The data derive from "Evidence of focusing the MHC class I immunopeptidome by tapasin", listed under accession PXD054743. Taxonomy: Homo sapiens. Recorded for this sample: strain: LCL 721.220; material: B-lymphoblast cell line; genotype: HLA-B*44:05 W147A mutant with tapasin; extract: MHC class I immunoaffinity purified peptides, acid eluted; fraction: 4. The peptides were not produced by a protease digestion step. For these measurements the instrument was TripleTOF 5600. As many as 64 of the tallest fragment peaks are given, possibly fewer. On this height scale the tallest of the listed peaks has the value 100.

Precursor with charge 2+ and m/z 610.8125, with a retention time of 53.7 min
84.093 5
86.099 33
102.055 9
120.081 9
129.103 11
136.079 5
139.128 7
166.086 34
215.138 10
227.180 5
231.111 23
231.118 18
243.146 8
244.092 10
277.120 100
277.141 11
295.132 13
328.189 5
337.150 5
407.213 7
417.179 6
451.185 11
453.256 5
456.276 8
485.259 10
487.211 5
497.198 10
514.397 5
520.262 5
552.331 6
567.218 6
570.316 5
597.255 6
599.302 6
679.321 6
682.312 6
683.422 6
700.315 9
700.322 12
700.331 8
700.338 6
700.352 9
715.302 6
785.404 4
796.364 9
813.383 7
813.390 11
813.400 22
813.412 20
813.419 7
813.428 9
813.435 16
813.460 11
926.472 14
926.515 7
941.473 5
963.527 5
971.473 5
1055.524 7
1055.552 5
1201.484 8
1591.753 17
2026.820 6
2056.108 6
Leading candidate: NENKDVLIEF
Estimated probability: 0.95
Runners-up: none found
Modified residues: none | Chemical formula: C54H85N13O19 | Calculated mass: 1219.6085 Da | Error: +1.6 ppm | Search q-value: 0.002 | Source protein: Protein disulfide-isomerase A3 (PDIA3, P30101) | Residues: 392-401 | Precursor neutral mass: 1219.610 Da
Explained peaks:
mz,ion
166.09,y_1
295.13,y_2
244.09,b_2
700.32,b_6
813.41,b_7
407.21,b_7++
926.52,b_8
1055.52,b_9
277.12,y_2-H2O
682.31,b_6-H2O
796.36,b_7-NH3
328.19,int. DVL
456.28,int. KDVL
487.21,int. ENKD
86.10,imm(L/I)
102.06,imm(E)
120.08,imm(F)